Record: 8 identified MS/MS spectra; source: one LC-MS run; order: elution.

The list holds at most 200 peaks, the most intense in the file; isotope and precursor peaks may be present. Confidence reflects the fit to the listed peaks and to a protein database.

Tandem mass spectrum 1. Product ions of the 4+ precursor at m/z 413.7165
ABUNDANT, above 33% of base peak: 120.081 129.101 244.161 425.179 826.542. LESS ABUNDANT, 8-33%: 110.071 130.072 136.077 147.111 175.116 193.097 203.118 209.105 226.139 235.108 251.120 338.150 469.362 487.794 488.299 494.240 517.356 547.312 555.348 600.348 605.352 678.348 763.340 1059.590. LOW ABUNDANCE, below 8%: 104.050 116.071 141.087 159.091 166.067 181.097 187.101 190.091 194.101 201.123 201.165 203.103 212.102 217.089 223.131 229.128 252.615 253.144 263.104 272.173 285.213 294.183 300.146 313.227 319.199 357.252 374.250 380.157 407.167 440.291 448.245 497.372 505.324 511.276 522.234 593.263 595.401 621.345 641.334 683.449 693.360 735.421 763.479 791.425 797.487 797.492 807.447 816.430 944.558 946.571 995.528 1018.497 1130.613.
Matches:
- AHESPADFNKPTLPK (firm, 99%)
PTMs: none; Calculated monoisotopic mass: 1650.8366 Da; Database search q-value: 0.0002; Measured neutral mass: 1650.837 Da
Peaks accounted for:
  147.111 y1
  244.161 y2
  357.252 y3
  555.348 y5
  683.449 y6
  797.487 y7
  944.558 y8
  1059.590 y9
  1130.613 y10
  209.105 b2
  338.150 b3
  425.179 b4
  522.234 b5
  593.263 b6
  129.101 y1-H2O
  440.291 y4-H2O
  407.167 b4-H2O
  252.615 b5-H2O²⁺
  494.240 a5
  110.071 H immonium
  120.081 F immonium

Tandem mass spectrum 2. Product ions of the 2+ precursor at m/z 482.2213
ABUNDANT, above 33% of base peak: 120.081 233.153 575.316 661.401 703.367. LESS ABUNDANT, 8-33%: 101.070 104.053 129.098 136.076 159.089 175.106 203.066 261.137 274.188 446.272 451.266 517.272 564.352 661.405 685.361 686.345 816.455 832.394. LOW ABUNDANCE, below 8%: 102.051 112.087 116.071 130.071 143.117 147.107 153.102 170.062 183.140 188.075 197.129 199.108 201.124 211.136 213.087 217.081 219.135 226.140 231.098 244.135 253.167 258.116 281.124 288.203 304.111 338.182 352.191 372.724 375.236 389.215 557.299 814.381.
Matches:
- MEWQDVR (good, 90%)
PTMs: none; Calculated monoisotopic mass: 962.4280 Da; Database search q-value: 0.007; Measured neutral mass: 962.428 Da
Peaks accounted for:
  274.188 y2
  389.215 y3
  517.272 y4
  832.394 y6
  814.381 y6-H2O
  101.070 Q immonium
  104.053 M immonium
  112.087 R-NH3 immonium

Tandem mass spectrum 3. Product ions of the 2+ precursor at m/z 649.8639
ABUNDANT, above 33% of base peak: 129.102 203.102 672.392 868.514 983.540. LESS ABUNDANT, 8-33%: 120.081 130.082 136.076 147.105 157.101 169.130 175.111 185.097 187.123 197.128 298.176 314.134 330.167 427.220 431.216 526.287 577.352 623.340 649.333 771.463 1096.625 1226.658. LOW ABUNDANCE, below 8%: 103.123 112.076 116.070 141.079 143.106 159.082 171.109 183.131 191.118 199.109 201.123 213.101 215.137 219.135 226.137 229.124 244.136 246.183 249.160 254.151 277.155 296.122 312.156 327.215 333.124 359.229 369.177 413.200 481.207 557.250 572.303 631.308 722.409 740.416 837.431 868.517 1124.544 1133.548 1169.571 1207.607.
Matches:
- TTLDPVPSELVK (firm, 99%)
PTMs: none; Calculated monoisotopic mass: 1297.7129 Da; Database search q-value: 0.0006; Measured neutral mass: 1297.713 Da
Peaks accounted for:
  246.183 y2
  672.392 y6
  771.463 y7
  868.514 y8
  983.540 y9
  1096.625 y10
  203.102 b2
  431.216 b4
  129.102 y1-H2O
  298.176 b3-H2O
  413.200 b4-H2O
  197.128 internal-PV
  215.137 internal-TL
  296.122 internal-PSE-H2O
  312.156 internal-DPV
  314.134 internal-PSE
  330.167 internal-TLD
  427.220 internal-TLDP
  526.287 internal-PSELV
  623.340 internal-PVPSEL

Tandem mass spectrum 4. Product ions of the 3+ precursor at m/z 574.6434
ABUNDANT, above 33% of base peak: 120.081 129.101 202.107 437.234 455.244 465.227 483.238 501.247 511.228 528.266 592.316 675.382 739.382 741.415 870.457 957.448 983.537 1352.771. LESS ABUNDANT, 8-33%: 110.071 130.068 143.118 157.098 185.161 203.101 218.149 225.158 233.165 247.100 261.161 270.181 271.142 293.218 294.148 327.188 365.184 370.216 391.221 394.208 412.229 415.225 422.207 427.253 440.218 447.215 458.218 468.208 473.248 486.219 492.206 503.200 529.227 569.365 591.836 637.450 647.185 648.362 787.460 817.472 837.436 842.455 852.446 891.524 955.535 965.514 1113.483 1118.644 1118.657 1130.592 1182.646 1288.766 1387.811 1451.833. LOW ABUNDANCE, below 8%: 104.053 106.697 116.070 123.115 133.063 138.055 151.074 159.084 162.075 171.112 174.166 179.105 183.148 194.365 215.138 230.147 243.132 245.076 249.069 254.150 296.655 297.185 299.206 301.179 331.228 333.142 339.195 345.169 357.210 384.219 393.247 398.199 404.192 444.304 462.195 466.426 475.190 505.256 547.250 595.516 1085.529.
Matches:
- KLDVLGDEIFINAM[Oxidation]K (firm, 99%)
PTMs: oxidation on M14; Calculated monoisotopic mass: 1720.9070 Da; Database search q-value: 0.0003; Measured neutral mass: 1720.908 Da
Peaks accounted for:
  294.148 y2
  365.184 y3
  592.316 y5
  296.655 y5²⁺
  739.382 y6
  357.210 b3
  569.365 b5
  741.415 b7
  870.457 b8
  983.537 b9
  1130.592 b10
  129.101 y1-H2O
  230.147 y2-CH4SO
  462.195 y4-NH3
  675.382 y6-CH4SO
  225.158 b2-NH3
  852.446 b8-H2O
  270.181 internal-VLG
  104.053 M immonium
  120.081 F immonium

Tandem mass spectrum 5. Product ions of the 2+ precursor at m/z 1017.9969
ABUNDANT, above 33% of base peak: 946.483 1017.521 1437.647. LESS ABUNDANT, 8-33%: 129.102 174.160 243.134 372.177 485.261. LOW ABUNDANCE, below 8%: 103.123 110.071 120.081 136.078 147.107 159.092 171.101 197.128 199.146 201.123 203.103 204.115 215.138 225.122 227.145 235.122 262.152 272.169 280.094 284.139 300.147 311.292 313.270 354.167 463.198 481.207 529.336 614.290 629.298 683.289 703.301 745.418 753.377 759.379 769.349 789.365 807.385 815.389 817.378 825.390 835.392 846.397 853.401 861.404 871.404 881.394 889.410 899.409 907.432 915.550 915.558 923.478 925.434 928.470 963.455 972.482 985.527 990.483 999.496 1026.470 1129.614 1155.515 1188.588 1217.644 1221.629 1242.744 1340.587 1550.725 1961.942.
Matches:
- ELEIIPGQETLEEYESR (firm, 99%)
PTMs: none; Calculated monoisotopic mass: 2033.9793 Da; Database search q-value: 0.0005; Measured neutral mass: 2033.979 Da
Peaks accounted for:
  262.152 y2
  683.289 y5
  925.434 y7
  1026.470 y8
  1155.515 y9
  1340.587 y11
  1437.647 y12
  1550.725 y13
  243.134 b2
  372.177 b3
  485.261 b4
  907.432 y7-H2O
  225.122 b2-H2O
  354.167 b3-H2O
  215.138 a2
  136.078 Y immonium

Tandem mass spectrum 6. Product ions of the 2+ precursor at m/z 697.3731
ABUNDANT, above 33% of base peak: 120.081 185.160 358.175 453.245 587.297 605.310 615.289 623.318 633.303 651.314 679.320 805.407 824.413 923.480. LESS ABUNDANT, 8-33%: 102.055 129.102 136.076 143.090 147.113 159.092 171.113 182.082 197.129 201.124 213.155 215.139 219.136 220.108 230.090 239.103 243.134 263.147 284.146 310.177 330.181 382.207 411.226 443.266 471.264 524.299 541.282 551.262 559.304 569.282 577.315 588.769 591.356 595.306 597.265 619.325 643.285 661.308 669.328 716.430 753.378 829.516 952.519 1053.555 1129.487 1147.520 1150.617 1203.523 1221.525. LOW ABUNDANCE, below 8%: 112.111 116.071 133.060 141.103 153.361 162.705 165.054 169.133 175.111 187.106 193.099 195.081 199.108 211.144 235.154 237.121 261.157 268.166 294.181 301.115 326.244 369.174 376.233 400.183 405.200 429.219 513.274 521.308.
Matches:
- [Gln->pyro-Glu]-QFVIVANDITYK (firm, 99%)
PTMs: cyclisation to pyroglutamate on the N-terminus; Calculated monoisotopic mass: 1392.7289 Da; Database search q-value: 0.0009; Measured neutral mass: 1392.732 Da
Peaks accounted for:
  147.113 y1
  310.177 y2
  411.226 y3
  524.299 y4
  753.378 y6
  824.413 y7
  923.480 y8
  358.175 b3
  471.264 b4
  129.102 y1-H2O
  453.245 b4-H2O
  330.181 a3
  443.266 a4
  301.115 internal-AND
  400.183 internal-VAND
  120.081 F immonium
  136.076 Y immonium

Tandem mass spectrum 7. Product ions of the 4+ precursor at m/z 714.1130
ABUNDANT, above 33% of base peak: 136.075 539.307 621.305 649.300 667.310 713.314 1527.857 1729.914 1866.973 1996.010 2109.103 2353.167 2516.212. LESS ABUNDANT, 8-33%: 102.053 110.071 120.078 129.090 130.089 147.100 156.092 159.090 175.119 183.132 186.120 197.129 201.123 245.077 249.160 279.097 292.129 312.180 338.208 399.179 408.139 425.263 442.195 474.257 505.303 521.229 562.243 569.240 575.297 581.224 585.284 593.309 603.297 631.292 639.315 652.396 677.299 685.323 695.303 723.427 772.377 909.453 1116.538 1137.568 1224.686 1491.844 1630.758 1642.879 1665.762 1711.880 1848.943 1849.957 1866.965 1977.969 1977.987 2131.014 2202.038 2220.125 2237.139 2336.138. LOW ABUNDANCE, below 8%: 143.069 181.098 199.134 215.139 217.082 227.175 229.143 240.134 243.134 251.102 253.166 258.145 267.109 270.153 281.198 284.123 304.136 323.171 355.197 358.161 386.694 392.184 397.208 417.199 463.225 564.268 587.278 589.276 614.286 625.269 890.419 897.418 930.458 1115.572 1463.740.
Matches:
- [Gln->pyro-Glu]-QILYDELEHSDFRPYLQALNIHR (firm, 99%)
PTMs: cyclisation to pyroglutamate on the N-terminus; Calculated monoisotopic mass: 2852.4246 Da; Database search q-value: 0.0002; Measured neutral mass: 2852.423 Da
Peaks accounted for:
  175.119 y1
  312.180 y2
  425.263 y3
  539.307 y4
  270.153 y4²⁺
  652.396 y5
  723.427 y6
  1224.686 y10
  1527.857 y12
  1642.879 y13
  1729.914 y14
  1866.973 y15
  1996.010 y16
  2109.103 y17
  2353.167 y19
  2516.212 y20
  338.208 b3
  2131.014 b17
  2202.038 b18
  772.377 b19³⁺
  1848.943 y15-H2O
  1977.987 y16-H2O
  2220.125 y18-H2O
  2336.138 y19-NH3
  197.129 a2
  215.139 internal-EL-CO
  217.082 internal-DE-CO
  227.175 internal-IL
  243.134 internal-EL
  245.077 internal-DE
  251.102 internal-YD-CO
  267.109 internal-EH
  279.097 internal-YD
  358.161 internal-DEL
  392.184 internal-LYD
  408.139 internal-YDE
  110.071 H immonium
  136.075 Y immonium
  1849.957 y15-H2O+i

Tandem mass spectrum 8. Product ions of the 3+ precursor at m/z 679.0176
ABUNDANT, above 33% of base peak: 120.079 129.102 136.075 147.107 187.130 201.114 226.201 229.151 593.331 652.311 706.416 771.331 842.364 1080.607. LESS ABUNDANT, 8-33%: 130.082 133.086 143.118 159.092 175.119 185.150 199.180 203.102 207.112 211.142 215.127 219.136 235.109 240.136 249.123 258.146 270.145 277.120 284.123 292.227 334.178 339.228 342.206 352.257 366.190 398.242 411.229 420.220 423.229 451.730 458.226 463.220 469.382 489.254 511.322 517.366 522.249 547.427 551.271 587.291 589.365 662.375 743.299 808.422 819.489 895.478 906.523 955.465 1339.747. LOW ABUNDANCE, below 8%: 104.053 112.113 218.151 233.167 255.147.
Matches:
- VPANEMEAISSSLLGIFEK (good, 90%)
PTMs: none; Calculated monoisotopic mass: 2034.0343 Da; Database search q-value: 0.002; Measured neutral mass: 2034.031 Da
Peaks accounted for:
  423.229 y3
  593.331 y5
  706.416 y6
  819.489 y7
  906.523 y8
  1080.607 y10
  771.331 b7
  842.364 b8
  955.465 b9
  129.102 y1-H2O
  258.146 y2-H2O
  104.053 M immonium
  120.079 F immonium

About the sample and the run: Protein cleavage by trypsin.